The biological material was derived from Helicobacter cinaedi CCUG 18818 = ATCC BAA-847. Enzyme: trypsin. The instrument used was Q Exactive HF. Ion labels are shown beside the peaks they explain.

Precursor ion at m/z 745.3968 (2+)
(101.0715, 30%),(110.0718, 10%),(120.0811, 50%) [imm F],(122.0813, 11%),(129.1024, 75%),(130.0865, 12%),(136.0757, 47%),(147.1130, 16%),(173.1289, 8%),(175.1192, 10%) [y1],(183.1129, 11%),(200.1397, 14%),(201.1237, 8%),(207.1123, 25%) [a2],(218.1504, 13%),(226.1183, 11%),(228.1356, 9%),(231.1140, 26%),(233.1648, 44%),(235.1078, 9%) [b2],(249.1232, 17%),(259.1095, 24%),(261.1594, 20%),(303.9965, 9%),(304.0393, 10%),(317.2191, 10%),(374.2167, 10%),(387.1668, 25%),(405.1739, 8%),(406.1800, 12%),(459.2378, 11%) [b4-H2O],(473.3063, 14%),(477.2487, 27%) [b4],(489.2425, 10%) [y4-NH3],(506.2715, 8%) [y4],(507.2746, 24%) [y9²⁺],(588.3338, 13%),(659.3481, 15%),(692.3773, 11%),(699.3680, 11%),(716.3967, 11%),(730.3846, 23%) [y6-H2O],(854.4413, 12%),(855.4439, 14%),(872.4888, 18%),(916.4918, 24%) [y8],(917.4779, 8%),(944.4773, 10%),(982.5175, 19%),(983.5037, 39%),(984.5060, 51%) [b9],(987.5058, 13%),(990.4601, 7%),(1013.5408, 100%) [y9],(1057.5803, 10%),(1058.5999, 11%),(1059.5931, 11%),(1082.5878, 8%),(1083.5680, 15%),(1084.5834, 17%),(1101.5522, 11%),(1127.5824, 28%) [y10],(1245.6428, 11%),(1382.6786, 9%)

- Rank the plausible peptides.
  SFKNPPAIEFSPR
Certainty: 99%
Runners-up: none

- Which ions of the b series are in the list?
  b2, b4 and b9.

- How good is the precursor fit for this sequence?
  m/z (calc) = 745.3935; error = +4.4 ppm.

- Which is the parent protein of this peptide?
  RNA polymerase factor sigma-54 (rpoN, A0AAI8MKL6), residues 211 to 223.